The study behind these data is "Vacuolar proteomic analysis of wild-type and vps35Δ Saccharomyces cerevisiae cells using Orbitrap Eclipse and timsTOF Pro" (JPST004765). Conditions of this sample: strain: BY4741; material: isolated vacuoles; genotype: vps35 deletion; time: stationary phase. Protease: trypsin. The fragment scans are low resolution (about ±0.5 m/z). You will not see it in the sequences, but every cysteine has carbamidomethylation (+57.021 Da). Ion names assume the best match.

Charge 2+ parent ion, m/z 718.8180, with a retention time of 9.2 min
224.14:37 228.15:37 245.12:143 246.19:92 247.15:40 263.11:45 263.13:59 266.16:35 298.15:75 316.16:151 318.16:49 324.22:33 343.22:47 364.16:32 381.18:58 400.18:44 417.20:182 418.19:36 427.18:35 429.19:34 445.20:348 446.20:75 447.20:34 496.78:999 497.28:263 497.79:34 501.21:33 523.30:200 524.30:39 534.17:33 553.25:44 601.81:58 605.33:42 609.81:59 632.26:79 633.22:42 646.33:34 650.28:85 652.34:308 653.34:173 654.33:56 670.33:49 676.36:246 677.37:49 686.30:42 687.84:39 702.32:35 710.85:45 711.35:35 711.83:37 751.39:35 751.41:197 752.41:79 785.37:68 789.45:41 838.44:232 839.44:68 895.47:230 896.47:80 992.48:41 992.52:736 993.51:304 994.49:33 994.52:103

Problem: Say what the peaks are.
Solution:
y2	246.19
y4	523.30
y5	652.34
y6	751.41
y7	838.44
y8	895.47
y9	992.52
y9^2+	496.78
b3	316.16
b4	445.20
b7	686.30
b8	785.37
y2-H2O	228.15
y3-NH3	343.22
b3-H2O	298.15
b4-H2O	427.18
a4	417.20
b4 isotope	446.20
y5 isotope	653.34
y6 isotope	752.41
y7 isotope	839.44
y9 isotope	993.51

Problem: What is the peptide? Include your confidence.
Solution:
1. EADEPGSVEYNAR (99%)

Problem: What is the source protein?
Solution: Target of rapamycin complex 1 subunit KOG1 (KOG1, P38873), residues 1161 to 1173.

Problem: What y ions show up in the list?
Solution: y2, y4, y5, y6, y7, y8 and y9.

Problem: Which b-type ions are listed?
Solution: b3, b4, b7 and b8.